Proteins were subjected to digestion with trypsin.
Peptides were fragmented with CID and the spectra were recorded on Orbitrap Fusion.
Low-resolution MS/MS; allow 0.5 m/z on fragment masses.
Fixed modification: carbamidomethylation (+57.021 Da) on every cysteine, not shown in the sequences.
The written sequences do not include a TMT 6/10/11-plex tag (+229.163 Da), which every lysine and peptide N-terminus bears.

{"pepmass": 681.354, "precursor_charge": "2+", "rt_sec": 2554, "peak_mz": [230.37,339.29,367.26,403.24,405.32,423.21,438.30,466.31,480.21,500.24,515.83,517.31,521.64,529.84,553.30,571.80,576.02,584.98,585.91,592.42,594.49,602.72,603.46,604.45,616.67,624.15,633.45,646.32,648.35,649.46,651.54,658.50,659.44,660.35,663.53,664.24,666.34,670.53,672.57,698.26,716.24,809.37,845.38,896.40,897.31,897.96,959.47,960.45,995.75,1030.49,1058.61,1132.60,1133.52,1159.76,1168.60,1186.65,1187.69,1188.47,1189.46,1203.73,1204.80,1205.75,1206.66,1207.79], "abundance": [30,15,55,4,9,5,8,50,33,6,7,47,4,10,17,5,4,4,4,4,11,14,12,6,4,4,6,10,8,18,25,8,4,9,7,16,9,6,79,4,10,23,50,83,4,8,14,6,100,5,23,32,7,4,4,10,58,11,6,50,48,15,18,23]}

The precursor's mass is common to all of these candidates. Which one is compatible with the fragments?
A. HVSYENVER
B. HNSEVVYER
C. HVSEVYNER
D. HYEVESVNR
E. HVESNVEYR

Option A: HVSYENVER. How many b and y ions does each candidate match? 19 for A, 6 for B, 11 for C, 7 for D and 6 for E.

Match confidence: very strong, 99%
What each peak is: 339.29 [a1] | 367.26 [b1] | 403.24 [y3] | 405.32 [y6^2+] | 423.21 [b5^2+] | 438.30 [a2] | 466.31 [b2] | 480.21 [b6^2+] | 500.24 [y4-NH3] | 517.31 [y4] | 529.84 [b7^2+] | 553.30 [b3] | 594.49 [b8^2+] | 646.32 [y5] | 672.57 [prec-H2O^2+] | 809.37 [y6] | 845.38 [b5] | 896.40 [y7] | 897.31 [y7 13C] | 959.47 [b6] | 960.45 [b6 13C] | 1030.49 [a7] | 1058.61 [b7] | 1187.69 [b8]